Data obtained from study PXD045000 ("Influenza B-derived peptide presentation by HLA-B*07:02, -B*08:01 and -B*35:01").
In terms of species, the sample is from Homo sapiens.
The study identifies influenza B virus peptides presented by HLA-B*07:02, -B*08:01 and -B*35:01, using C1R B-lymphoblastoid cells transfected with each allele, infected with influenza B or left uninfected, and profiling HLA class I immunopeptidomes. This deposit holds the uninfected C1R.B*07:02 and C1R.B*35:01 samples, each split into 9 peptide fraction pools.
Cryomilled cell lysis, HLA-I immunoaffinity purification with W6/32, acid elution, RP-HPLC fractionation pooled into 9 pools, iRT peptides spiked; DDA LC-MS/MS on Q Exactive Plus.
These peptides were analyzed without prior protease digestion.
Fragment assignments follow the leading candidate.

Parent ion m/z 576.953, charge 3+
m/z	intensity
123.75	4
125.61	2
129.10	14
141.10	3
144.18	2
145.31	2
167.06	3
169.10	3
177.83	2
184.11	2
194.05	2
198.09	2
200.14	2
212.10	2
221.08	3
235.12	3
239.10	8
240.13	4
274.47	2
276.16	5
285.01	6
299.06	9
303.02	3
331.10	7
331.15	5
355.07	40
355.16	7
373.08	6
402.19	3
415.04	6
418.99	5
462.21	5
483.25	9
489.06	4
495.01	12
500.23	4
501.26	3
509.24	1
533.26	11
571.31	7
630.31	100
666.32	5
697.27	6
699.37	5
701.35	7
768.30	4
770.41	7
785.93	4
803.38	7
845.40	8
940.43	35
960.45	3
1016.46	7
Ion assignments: 276.16 y2, 533.26 y5, 630.31 y6, 701.35 y7, 845.40 y9, 200.14 b2, 571.31 b5, 699.37 b6, 770.41 b7, 240.13 int APA, 355.16 int PAAD, 483.25 int PAADK
Best hit: AKEELQANGSAPAADKE, probability 99%
Modifications: none
Formula: C71H117N21O29
Calculated mass: 1727.8326 Da
Bonds covered: 9 of 16
Protein: Myristoylated alanine-rich C-kinase substrate (MARCKS, P29966)
Protein positions: 54-70
Residues the ladder does not order: A1-K2, E3-L5, G9-S10, A13-D15, K16-E17